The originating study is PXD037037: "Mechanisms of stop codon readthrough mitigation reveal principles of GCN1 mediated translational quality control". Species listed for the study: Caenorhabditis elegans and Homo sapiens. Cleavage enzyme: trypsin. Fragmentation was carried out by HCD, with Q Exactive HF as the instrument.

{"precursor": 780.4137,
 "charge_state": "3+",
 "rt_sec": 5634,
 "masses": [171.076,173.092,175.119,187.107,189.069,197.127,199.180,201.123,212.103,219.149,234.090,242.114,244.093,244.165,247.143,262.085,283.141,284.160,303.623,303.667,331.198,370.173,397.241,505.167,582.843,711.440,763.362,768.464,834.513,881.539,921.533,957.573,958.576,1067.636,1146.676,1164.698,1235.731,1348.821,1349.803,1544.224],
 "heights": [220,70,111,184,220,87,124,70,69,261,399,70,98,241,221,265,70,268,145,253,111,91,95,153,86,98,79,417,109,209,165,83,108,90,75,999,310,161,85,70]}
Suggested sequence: C(+57.02)TGGEVGATSALAPK(+58.01)IGPLGLSPK [0.40]
Assigned peaks:
ion	m/z
y2+	244.165
y3+	331.198
y7+	711.440
y8+	768.464
y9+	881.539
y10+	1067.636
y11+	1164.698
y11++	582.843
y12+	1235.731
y13+	1348.821
b2+	262.085
b5+	505.167
y11-H2O+	1146.676
a2+	234.090
AT internal	173.092
LS internal	201.123
GGE internal	244.093
PK(+58.01) internal	284.160
PK(+58.01)I internal	397.241